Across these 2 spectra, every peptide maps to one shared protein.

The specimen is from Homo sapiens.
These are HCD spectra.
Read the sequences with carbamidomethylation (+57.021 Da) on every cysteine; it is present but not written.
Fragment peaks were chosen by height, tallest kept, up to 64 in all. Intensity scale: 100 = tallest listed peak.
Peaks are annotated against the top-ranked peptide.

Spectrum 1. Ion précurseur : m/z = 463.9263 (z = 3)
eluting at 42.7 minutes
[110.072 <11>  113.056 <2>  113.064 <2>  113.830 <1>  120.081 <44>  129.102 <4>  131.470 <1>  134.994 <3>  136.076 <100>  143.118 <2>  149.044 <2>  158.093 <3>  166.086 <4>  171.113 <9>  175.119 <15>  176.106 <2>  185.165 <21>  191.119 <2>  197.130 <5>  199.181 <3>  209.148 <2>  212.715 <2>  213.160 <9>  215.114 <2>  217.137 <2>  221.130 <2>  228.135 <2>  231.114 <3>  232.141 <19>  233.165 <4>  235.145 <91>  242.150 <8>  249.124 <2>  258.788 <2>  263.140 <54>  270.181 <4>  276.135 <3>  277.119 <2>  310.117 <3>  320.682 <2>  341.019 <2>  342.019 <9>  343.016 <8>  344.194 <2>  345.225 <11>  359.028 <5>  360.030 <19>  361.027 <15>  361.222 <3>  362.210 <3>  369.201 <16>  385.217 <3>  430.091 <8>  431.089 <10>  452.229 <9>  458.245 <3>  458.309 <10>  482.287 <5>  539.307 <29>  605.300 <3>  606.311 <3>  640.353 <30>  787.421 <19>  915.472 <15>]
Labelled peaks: {"imm H": 110.072, "imm F": 120.081, "imm Y": 136.076, "int(LG-28)": 143.118, "y1-17": 158.093, "int(LG)": 171.113, "y1": 175.119, "int(VL-28)": 185.165, "int(VL)": 213.160, "y2-17": 215.114, "int(FT-28)": 221.130, "int(FT-18)": 231.114, "y2": 232.141, "a2": 235.145, "int(LGA)": 242.150, "int(FT)": 249.124, "b2": 263.140, "int(VLG)": 270.181, "int(GAF)": 276.135, "y6^2": 320.682, "b3-18": 344.194, "b3": 362.210, "y3": 369.201, "y9^2": 458.245, "y4": 482.287, "y5": 539.307, "y6": 640.353, "y7": 787.421, "y9": 915.472}
Match: VYVLGAFTGLHGR (very strong)

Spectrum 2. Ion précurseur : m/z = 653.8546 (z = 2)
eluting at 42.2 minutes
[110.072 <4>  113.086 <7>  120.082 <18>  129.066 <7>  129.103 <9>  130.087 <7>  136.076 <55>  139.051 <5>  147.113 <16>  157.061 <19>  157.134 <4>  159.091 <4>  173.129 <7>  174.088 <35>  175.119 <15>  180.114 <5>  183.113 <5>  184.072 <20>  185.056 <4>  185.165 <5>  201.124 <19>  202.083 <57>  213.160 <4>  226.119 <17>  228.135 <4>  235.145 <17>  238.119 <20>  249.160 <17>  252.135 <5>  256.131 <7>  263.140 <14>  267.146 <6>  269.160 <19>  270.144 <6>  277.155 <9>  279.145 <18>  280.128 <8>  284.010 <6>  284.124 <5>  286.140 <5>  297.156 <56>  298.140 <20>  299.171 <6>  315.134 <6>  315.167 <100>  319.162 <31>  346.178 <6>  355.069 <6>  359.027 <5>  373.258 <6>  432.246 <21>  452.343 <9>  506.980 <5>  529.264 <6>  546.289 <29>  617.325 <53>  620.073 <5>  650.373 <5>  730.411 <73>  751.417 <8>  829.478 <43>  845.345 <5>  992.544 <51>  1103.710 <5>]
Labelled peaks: {"y1-18": 129.103, "y1-17": 130.087, "imm Y": 136.076, "y1": 147.113, "int(SI-28)": 173.129, "a2": 174.088, "int(SI-18)": 183.113, "b2-18": 184.072, "b2-17": 185.056, "int(VL-28)": 185.165, "int(SI)": 201.124, "b2": 202.083, "int(VL)": 213.160, "int(NL)": 228.135, "int(YV-28)": 235.145, "int(IY-28)": 249.160, "int(YV)": 263.140, "int(IY)": 277.155, "int(LGD)": 286.140, "b3-18": 297.156, "b3-17": 298.140, "int(LAN)": 299.171, "b3": 315.167, "y3": 319.162, "y4": 432.246, "y5-17": 529.264, "y5": 546.289, "y6": 617.325, "y7": 730.411, "y8": 829.478, "y9": 992.544}
Match: NSIYVLANLGDK (very strong)

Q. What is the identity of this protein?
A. Pantetheine hydrolase VNN2 (VNN2, O95498).

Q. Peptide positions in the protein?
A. NSIYVLANLGDK (132-143), VYVLGAFTGLHGR (381-393).

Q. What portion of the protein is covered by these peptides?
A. The protein has 520 residues and they cover 25 of them (5%).